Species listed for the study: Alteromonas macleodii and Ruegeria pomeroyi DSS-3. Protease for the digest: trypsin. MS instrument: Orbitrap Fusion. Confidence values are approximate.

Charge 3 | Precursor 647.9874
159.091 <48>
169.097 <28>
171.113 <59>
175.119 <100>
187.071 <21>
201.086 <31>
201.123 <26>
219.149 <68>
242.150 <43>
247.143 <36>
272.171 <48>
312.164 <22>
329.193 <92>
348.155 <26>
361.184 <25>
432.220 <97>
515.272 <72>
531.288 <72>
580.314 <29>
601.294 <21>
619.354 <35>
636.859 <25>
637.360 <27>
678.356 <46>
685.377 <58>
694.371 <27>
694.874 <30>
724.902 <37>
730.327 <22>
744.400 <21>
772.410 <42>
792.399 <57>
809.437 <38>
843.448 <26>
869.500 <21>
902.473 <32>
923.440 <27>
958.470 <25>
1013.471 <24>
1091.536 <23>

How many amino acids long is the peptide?
Peptide length = 18 residues.

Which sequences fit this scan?
FVAEFIGSPAMNFVAADR
Conf.: almost certain
Also possible: nothing close

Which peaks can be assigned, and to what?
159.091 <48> [?]
169.097 <28> [?]
171.113 <59> [?]
175.119 <100> [y1]
187.071 <21> [?]
201.086 <31> [?]
201.123 <26> [?]
219.149 <68> [a2]
242.150 <43> [internal VAA]
247.143 <36> [b2]
272.171 <48> [?]
312.164 <22> [?]
329.193 <92> [?]
348.155 <26> [internal AEF]
361.184 <25> [y3]
432.220 <97> [y4]
515.272 <72> [?]
531.288 <72> [y5]
580.314 <29> [?]
601.294 <21> [?]
619.354 <35> [?]
636.859 <25> [?]
637.360 <27> [?]
678.356 <46> [y6]
685.377 <58> [?]
694.371 <27> [?]
694.874 <30> [?]
724.902 <37> [?]
730.327 <22> [?]
744.400 <21> [?]
772.410 <42> [?]
792.399 <57> [y7]
809.437 <38> [?]
843.448 <26> [?]
869.500 <21> [?]
902.473 <32> [?]
923.440 <27> [y8]
958.470 <25> [?]
1013.471 <24> [?]
1091.536 <23> [y10]

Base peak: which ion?
The peak at m/z 175.119 is y1: the last residue (R), charge 1+.

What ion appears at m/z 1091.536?
Ion y10 is the peak at m/z 1091.536: the last 10 residues (PAMNFVAADR), charge 1+.

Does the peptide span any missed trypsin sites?
The peptide contains none.